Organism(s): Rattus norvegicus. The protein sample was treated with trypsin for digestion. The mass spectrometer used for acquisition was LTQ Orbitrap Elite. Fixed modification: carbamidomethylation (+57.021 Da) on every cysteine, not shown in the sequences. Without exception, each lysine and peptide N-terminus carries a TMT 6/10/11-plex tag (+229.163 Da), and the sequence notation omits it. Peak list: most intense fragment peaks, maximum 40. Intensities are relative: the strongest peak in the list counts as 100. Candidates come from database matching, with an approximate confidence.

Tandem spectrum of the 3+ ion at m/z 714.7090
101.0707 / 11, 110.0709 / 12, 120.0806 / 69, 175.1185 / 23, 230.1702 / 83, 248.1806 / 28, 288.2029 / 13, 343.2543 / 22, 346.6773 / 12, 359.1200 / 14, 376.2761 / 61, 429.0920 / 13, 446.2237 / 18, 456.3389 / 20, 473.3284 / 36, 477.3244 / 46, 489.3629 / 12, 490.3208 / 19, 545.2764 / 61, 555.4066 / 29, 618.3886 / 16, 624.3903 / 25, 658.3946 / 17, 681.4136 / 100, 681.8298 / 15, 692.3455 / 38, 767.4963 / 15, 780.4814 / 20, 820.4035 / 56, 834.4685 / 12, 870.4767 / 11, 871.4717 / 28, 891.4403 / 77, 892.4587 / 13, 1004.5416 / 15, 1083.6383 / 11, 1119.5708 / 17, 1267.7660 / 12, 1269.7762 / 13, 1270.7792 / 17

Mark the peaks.
376.2761 y1 +K, 477.3244 y2 +T, 624.3903 y3 +F, 681.4136 y4 +G, 780.4814 y5 +V, 892.4587 y14^2+, 545.2764 b3 +EAD, 692.3455 b4 +F, 820.4035 b5 +Q, 891.4403 b6 +A, 359.1200 int DNE, 101.0707 Q immonium, 120.0806 F immonium, 230.1702 tag ion

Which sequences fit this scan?
1) EADFQAIDNEVGFTK (confidence 99%)

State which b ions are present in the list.
b3, b4, b5 and b6.

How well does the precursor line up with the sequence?
+0.2 ppm, based on a calculated m/z of 714.7088.